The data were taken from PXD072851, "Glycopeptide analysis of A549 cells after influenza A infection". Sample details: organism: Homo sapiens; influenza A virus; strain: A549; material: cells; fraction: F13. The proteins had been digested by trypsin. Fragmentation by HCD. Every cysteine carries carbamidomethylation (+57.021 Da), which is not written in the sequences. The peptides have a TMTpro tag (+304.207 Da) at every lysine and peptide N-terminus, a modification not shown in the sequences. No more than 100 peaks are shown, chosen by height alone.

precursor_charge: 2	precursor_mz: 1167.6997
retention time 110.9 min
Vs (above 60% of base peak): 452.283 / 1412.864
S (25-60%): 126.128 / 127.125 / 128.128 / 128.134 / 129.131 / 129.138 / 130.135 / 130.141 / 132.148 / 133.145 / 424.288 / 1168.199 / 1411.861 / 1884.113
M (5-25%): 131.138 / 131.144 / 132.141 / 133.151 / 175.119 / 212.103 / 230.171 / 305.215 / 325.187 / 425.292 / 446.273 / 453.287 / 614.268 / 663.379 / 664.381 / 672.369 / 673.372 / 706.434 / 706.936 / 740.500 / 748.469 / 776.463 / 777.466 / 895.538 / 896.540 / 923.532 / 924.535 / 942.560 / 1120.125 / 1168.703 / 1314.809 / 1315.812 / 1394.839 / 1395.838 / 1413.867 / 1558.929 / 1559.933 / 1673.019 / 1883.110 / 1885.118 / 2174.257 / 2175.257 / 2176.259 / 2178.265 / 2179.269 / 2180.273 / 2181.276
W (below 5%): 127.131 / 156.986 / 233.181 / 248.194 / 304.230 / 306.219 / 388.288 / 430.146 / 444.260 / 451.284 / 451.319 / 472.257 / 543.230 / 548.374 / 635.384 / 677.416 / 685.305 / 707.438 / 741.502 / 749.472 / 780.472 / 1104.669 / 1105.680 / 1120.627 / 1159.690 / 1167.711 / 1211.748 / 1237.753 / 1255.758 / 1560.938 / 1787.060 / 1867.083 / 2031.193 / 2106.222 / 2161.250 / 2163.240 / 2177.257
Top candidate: FPNLFPPLKPETVAR - 0.99
Calculated mass: 2333.3757 Da; Species: Homo sapiens; Stretches of unproven order: P2-N3, P7-L8, P10-E11, T12-A14
Matched peaks: 452.283 b1, 1412.864 y10 isotope, 1411.861 y10, 130.135 tag reporter, 130.141 tag reporter, 424.288 a1, 128.128 tag reporter, 129.138 tag reporter, 129.131 tag reporter, 133.145 tag reporter, 132.148 tag reporter, 127.125 tag reporter, 126.128 tag reporter, 128.134 tag reporter, 131.144 tag reporter, 453.287 b1 isotope, 132.141 tag reporter, 305.215 whole tag, 776.463 b4, 923.532 b5, 133.151 tag reporter, 131.138 tag reporter, 663.379 b3, 1559.933 y11 isotope, 1883.110 y14, 672.369 y6, 706.936 y10++ isotope, 924.535 b5 isotope, 1413.867 y10 2nd isotope, 777.466 b4 isotope, 748.469 a4, 706.434 y10++, 895.538 a5, 1558.929 y11, 1315.812 y9 isotope, 740.500 PPLK internal, 1395.838 y10-NH3 isotope, 425.292 a1 isotope, 1394.839 y10-NH3, 446.273 y4, 325.187 PNL internal, 212.103 PN internal, 175.119 y1, 1314.809 y9, 664.381 b3 isotope, 896.540 a5 isotope, 673.372 y6 isotope, 749.472 a4 isotope, 127.131 tag reporter, 741.502 PPLK internal isotope, 1560.938 y11 2nd isotope, 1104.669 y7, 306.219 whole tag isotope, 1105.680 y7 isotope, 472.257 PNLF internal, 635.384 a3, 707.438 y10++ 2nd isotope